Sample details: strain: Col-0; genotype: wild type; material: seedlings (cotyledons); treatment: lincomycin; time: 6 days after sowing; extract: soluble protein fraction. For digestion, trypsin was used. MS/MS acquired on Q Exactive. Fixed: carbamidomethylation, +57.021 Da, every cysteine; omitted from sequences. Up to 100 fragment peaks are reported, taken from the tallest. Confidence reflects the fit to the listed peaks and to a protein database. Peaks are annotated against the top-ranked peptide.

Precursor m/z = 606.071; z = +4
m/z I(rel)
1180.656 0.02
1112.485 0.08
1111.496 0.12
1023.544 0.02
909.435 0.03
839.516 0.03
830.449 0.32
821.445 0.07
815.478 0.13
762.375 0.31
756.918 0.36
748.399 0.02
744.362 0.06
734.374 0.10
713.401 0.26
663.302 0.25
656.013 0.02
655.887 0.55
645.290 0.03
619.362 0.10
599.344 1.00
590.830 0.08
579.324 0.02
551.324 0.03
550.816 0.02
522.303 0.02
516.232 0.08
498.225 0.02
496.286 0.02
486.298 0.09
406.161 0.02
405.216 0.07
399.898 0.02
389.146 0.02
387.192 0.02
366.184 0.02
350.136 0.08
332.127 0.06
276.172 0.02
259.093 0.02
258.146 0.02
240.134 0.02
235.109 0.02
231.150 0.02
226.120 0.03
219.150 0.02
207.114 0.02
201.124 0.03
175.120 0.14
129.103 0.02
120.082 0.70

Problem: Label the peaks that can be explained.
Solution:
y10(2+)	599.344
Imm-F	120.082
y11(2+)	655.887
y13(2+)	756.918
y14(2+)	830.449
b6	762.375
y12(2+)	713.401
b5	663.302
y1	175.120
y7	815.478
b9	1111.496
y5	619.362
a6	734.374
y8(2+)	486.298
b4	516.232
y10-NH3(2+)	590.830
int(FSD)	350.136
y14-H2O(2+)	821.445
b6-H2O	744.362
int(FSD-H2O)	332.127
int(SL)	201.124
b5-H2O	645.290
b7	909.435
int(FS)	235.109
int(FS-CO)	207.114
y9(2+)	550.816
y10-NH3	1180.656
b3	387.192
y4	522.303
b2	258.146
int(EE)	259.093
y13-NH3(2+)	748.399
y10(3+)	399.898
int(PERPV)	579.324
b4-H2O	498.225
b2-H2O	240.134
int(EEF)	406.161

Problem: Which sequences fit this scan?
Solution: KEEEFVFSDIPERPVPSLFR, 0.99

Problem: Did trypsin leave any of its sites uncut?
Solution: Missed cleavage count: 1; located after K1.

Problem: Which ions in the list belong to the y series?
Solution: y1, y4, y5, y7, y8, y9, y10, y11, y12, y13 and y14.

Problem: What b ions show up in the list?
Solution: b2, b3, b4, b5, b6, b7 and b9.